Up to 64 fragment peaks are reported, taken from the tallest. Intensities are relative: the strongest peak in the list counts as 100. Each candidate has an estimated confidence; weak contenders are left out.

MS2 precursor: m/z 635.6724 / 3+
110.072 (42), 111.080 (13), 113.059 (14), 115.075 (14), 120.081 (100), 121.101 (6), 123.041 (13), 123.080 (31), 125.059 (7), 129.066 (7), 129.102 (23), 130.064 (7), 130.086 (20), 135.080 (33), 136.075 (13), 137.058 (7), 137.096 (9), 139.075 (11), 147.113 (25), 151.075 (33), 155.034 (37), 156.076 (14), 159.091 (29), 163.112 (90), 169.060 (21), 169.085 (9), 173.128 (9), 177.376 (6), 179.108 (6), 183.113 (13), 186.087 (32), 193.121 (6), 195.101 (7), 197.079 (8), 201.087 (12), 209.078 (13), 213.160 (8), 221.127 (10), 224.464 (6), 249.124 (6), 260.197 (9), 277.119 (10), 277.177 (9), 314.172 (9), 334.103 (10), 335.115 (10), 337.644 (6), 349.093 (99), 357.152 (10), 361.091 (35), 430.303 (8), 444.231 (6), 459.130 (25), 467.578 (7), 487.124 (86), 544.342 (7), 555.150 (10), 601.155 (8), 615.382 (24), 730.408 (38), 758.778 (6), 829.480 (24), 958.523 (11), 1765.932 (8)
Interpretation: GQAELVTTFEVDANGLLK
Est. probability: 99%
Backbone bonds with an ion: 9 of 17 | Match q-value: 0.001 | Stretches of unproven order: G1-Q2, A3-F9, G15-L16
Interpreted peaks: imm F (120.08), y1-H2O (129.10), y1-NH3 (130.09), y1 (147.11), b2-NH3 (169.06), b2 (186.09), y2 (260.20), int(AEL) (314.17), y4 (430.30), y5 (544.34), y6 (615.38), y7 (730.41), y8 (829.48), y9 (958.52)

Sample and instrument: Organisms in this study: Trametes versicolor and Gelatoporia subvermispora. The sample was digested using trypsin. The mass spectrometer was Q Exactive.